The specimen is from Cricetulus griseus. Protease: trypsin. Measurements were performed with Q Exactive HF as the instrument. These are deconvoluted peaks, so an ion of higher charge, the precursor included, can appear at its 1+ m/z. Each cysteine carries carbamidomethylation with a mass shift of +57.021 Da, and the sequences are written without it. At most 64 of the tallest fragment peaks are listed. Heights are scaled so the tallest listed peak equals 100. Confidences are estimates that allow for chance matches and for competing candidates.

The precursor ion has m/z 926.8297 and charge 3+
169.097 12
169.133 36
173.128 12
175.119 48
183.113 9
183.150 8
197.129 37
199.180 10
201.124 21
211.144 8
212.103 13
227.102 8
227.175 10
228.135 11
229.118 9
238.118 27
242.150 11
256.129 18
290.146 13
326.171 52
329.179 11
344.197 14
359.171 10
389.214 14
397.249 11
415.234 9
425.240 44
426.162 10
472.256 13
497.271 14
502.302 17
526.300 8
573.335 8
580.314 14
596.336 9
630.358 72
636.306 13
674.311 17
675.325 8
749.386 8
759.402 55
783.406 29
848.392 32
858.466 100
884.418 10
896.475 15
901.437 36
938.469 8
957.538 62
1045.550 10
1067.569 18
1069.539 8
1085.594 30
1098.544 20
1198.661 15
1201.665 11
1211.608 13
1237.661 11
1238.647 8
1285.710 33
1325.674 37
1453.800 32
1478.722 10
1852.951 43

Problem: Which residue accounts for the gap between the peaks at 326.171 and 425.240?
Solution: The spacing of 99.069 matches valine (V), whose residue mass is 99.068.

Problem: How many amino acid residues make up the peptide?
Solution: It contains 27 residues.

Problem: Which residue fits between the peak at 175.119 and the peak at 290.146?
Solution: The two peaks differ by 115.027; this matches aspartate (D), residue mass 115.027.

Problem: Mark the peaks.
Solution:
m/z 175.119: y1 +R
m/z 290.146: y2 +D
m/z 389.214: y3 +V
m/z 502.302: y4 +L
m/z 573.335: y5 +A
m/z 630.358: y6 +G
m/z 759.402: y7 +E
m/z 858.466: y8 +V
m/z 957.538: y9 +V
m/z 1085.594: y10 +Q
m/z 1285.710: y12 +SL
m/z 1453.800: y14 +PA
m/z 197.129: b2 +PV
m/z 326.171: b3 +E
m/z 425.240: b4 +V
m/z 783.406: b8
m/z 1098.544: b11 +LSD
m/z 1325.674: b13 +LN
m/z 169.133: a2
m/z 169.097: internal-PA
m/z 173.128: internal-LS-CO
m/z 183.113: internal-LS-H2O
m/z 201.124: internal-LS
m/z 212.103: internal-NP
m/z 228.135: internal-LN
m/z 229.118: internal-VE
m/z 238.118: internal-PAS-H2O
m/z 242.150: internal-LQ
m/z 256.129: internal-PAS
m/z 329.179: internal-SLQ
m/z 359.171: internal-PGGF
m/z 472.256: internal-PGGFL
m/z 497.271: internal-PASLQ

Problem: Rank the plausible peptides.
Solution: PVEVPGGFLSDLNPASLQVVEGALVDR
Estimated confidence: 99%

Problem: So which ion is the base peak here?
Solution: m/z 858.466 corresponds to y8, i.e. the last 8 residues (VEGALVDR), charge 1+.

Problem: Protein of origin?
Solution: Glutamine--tRNA ligase (H671_4g13282, A0A061I7C5), residues 737 to 763; it is shared, with other genes numbering 1.

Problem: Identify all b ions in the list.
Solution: b2, b3, b4, b8, b11 and b13.